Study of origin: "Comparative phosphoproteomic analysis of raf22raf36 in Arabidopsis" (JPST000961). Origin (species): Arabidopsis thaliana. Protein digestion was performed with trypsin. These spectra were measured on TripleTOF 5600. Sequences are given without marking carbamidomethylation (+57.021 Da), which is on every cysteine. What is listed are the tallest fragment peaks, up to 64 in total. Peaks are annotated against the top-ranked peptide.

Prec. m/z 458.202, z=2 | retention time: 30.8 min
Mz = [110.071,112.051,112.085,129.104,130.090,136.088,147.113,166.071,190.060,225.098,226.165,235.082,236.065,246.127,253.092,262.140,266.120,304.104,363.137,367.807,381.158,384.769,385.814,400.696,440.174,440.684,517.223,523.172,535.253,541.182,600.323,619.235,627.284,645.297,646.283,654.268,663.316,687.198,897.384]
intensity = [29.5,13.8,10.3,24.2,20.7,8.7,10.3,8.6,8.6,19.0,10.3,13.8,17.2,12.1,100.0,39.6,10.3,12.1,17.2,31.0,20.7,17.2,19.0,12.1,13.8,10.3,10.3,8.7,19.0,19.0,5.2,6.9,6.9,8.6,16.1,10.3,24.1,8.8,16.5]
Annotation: 253.092 = b2 | 262.140 = y2 | 110.071 = H immonium | 129.104 = y1-H2O | 663.316 = y5 | 381.158 = b3 | 225.098 = a2 | 535.253 = y4 | 541.182 = b4 | 363.137 = b3-H2O | 646.283 = y5-NH3 | 235.082 = b2-H2O | 400.696 = y6^2 | 147.113 = y1 | 654.268 = b5 | 523.172 = b4-H2O | 645.297 = y5-H2O
Candidates, best first: {"DHQCLDK": "high, 99%"}
Share of listed intensity explained: 58%
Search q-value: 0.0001
Precursor neutral mass: 914.389 Da
Residues the ladder does not order: none